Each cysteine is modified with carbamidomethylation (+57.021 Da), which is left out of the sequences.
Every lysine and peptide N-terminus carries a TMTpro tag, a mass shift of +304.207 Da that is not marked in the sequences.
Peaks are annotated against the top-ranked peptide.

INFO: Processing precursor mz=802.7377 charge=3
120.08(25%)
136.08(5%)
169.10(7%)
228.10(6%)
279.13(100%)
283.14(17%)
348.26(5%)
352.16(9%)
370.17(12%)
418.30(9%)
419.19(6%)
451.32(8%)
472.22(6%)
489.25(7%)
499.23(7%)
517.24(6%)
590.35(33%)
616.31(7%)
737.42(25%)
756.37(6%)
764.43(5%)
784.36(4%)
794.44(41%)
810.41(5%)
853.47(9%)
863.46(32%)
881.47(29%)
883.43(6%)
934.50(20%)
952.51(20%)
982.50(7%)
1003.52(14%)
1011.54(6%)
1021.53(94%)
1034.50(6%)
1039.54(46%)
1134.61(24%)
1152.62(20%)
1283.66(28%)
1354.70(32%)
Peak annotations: y2 at 279.13, b8-H2O at 1021.53, b8 at 1039.54, b5 at 794.44, b3 at 590.35, b11 at 1354.70, b6-H2O at 863.46, b6 at 881.47, b10 at 1283.66, Imm-F at 120.08, b4 at 737.42, b9-H2O at 1134.61, b7 at 952.51, b7-H2O at 934.50, b9 at 1152.62, internal-PAN at 283.14, internal-PANS at 370.17, b1 at 418.30, a6 at 853.47, internal-AP at 169.10, internal-PANSFV at 616.31, internal-PANSF at 517.24, y4-H2O at 419.19, a8 at 1011.54, y10-H2O at 1034.50, Imm-Y at 136.08
Proposed peptide: LGDFGSASIMAPANSFVGTPY (secure, 99%)
Chemical formula: C103[13C]7H165N23[15N]2O33S; Theoretical neutral mass: 2405.1898 Da; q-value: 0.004; Observed mass: 2405.191 Da; Order taken from the database: G2-D3, P12-T19, P20-Y21

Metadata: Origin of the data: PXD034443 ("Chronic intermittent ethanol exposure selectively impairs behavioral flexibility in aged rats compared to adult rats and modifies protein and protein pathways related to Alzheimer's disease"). Taxon: Rattus norvegicus. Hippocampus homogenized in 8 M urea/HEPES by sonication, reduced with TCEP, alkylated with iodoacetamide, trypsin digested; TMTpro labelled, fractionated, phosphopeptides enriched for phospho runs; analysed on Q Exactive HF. Recorded for this sample: material: hippocampus; time: young adult (8 weeks old at start); tmt mix: ethanol gavage and water gavage rats; fraction: 10. Protein digestion was performed with trypsin. Spectra from Q Exactive HF.